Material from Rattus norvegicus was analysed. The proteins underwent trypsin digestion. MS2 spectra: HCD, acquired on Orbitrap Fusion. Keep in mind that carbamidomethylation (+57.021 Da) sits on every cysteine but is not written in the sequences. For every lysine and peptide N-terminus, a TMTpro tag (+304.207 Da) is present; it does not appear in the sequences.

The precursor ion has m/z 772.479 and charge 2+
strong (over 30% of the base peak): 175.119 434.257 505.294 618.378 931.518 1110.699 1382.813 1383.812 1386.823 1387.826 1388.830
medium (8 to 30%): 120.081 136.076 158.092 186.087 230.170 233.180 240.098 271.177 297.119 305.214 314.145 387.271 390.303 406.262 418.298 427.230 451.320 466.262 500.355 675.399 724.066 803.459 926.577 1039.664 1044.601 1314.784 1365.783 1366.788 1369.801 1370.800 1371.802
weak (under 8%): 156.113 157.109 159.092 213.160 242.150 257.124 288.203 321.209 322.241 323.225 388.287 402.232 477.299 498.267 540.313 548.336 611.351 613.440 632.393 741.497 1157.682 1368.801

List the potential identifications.
EALGQQILVLR, 0.99

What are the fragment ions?
175.12 is y1, 434.26 is b1, 1110.70 is y10, 618.38 is b3, 505.29 is b2, 931.52 is b6, 305.21 is intact tag, 926.58 is y8, 406.26 is a1, 803.46 is b5, 186.09 is int(GQ), 1039.66 is y9, 500.36 is y4, 675.40 is b4, 314.15 is int(GQQ), 1044.60 is b7, 158.09 is y1-NH3, 271.18 is y2-NH3, 387.27 is y3, 427.23 is int(LGQQ), 288.20 is y2, 1157.68 is b8, 613.44 is y5, 257.12 is int(QQ), 741.50 is y6, 242.15 is int(QI), 213.16 is int(LV), 157.11 is y1-H2O, 477.30 is a2